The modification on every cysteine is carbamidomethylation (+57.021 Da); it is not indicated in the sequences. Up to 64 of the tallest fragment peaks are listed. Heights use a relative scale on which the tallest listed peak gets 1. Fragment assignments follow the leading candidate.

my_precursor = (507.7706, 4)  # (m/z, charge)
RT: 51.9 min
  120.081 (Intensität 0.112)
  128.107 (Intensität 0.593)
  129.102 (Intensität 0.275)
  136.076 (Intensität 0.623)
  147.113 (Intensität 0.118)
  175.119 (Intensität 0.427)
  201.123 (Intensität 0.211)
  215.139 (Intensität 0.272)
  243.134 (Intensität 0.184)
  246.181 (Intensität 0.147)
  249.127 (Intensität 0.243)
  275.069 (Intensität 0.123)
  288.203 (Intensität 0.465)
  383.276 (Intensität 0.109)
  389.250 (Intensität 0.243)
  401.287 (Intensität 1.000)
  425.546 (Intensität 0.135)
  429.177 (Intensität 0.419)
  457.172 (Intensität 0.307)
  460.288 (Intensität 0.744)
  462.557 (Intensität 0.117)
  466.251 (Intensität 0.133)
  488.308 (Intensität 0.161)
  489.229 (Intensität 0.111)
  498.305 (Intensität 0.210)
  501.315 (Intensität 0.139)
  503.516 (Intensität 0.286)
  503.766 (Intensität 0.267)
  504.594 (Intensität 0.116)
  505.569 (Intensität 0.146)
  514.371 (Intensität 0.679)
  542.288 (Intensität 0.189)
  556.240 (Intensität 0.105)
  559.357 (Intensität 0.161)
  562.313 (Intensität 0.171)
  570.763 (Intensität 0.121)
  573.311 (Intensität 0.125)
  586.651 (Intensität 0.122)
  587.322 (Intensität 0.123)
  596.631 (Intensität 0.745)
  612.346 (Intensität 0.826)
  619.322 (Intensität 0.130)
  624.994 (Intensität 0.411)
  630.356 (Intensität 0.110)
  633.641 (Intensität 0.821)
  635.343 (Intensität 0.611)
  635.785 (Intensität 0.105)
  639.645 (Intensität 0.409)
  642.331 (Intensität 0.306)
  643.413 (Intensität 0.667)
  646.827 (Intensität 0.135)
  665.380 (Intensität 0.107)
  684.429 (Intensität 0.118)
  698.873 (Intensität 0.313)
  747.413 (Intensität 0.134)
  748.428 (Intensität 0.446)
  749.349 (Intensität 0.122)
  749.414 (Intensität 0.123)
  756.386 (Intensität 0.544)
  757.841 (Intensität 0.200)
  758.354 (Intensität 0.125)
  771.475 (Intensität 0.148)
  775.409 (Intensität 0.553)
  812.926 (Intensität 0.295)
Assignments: 175.119 y1 +R, 288.203 y2 +L, 401.287 y3 +L, 514.371 y4 +L, 643.413 y5 +E, 771.475 y6 +Q, 586.651 y15^3, 624.994 y16^3 +D, 462.557 b12^3, 505.569 b13^3 +E, 383.276 y3-18, 570.763 b10-18^2, 128.107 a1, 243.134 a2, 503.516 precursor-17^4, 503.766 precursor-17^4 13C
Proposed sequence: (+42.01)-IDDKDASQKDVQELLLR - 0.70; or IDDK(+42.01)DASQKDVQELLLR - 0.05; or IDDKDASQK(+42.01)DVQELLLR - 0.05

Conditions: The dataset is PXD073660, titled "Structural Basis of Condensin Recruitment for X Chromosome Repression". Sample: Caenorhabditis elegans. Recorded for this sample: treatment: BS3 cross-linking; dose: 0.5 mM BS3; extract: in-gel trypsin digest of cross-linked bands. Peptides were produced with trypsin as the protease. The data come from Orbitrap Ascend.